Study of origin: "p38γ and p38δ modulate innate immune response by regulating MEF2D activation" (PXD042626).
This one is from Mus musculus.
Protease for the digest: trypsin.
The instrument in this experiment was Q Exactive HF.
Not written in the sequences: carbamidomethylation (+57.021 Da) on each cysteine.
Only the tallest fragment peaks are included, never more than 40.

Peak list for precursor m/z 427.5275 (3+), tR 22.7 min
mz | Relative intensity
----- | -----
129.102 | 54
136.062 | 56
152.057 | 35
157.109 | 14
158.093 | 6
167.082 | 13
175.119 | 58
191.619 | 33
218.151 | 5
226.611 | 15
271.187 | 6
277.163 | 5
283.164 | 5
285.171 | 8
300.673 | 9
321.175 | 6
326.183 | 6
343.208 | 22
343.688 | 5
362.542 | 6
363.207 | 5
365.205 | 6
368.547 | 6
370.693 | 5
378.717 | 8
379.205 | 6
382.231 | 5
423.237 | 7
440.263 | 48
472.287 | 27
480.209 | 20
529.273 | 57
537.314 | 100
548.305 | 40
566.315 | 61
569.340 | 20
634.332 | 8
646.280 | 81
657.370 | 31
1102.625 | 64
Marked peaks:
mz,ion
175.119,y1 +R
343.208,y3 +PA
440.263,y4 +P
537.314,y5 +P
157.109,b2^2 +RR
480.209,b3 +S[Phospho]
158.093,y1-NH3
326.183,y3-NH3
423.237,y4-NH3
382.231,b3-H3PO4
191.619,b3-H3PO4^2
646.280,b5-H3PO4
Peptide matches:
- RRS[Phospho]PS[Phospho]PPPAR (0.99)
Error: +1.5 ppm
Intensity explained: 41%
Backbone bonds with an ion: 6 of 9
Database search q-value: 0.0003
Source protein: Serine/arginine repetitive matrix protein 1 (Srrm1, Q52KI8)
Organism: Mus musculus
Observed mass: 1279.561 Da
Order not fixed by the main ion series: P4-S5, P8-A9